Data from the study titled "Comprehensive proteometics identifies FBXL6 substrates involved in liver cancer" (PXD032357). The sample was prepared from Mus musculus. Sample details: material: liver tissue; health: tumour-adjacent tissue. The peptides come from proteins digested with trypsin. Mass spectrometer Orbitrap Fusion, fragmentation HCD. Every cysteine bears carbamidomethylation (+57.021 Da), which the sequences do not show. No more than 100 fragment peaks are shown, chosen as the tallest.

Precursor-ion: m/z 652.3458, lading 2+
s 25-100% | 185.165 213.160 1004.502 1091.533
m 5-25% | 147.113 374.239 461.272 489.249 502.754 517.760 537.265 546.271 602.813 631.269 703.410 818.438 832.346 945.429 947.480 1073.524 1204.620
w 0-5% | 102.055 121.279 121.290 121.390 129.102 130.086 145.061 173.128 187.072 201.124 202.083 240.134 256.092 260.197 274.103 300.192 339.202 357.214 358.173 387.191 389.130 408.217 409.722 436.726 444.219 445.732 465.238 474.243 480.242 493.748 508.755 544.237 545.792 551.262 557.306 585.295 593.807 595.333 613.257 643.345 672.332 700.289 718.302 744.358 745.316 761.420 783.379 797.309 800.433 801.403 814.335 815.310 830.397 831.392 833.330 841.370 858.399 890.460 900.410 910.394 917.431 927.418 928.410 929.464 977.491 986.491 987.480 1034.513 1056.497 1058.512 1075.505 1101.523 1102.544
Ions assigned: y1 at 147.113, y2 at 260.197, y3 at 374.239, y4 at 461.272, y5 at 703.410, y6 at 818.438, y6 2+ at 409.722, y7 at 947.480, y7 2+ at 474.243, y8 at 1004.502, y8 2+ at 502.754, y9 at 1091.533, y9 2+ at 546.271, y10 at 1204.620, y10 2+ at 602.813, b2 at 213.160, b3 at 300.192, b4 at 357.214, y1-H2O at 129.102, y1-NH3 at 130.086, y6-H2O at 800.433, y6-NH3 at 801.403, y7-H2O at 929.464, y7-H2O 2+ at 465.238, y8-H2O at 986.491, y8-NH3 at 987.480, y8-H2O 2+ at 493.748, y9-H2O at 1073.524, y9-H2O 2+ at 537.265, y10-H2O 2+ at 593.807, b4-H2O at 339.202, a2 at 185.165, p-H2O 2+ at 643.345, SG internal at 145.061, LS-CO internal at 173.128, GE internal at 187.072, LS internal at 201.124, SN internal at 202.083, SGE-H2O internal at 256.092, SGE internal at 274.103, DK(gg) internal at 358.173, LSGE internal at 387.191, SGED internal at 389.130, K(gg)SN internal at 444.219, GEDK(gg) internal at 544.237, K(gg)SNI internal at 557.306, imm(E) at 102.055
Match: VLSGEDK(gg)SNIK (confidence 0.99)
Chemical formula: C54H94N16O21 | Mass error: -0.7 ppm | Backbone bonds with an ion: 10 of 10 | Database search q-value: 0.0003 | Residues whose order the peaks leave open: none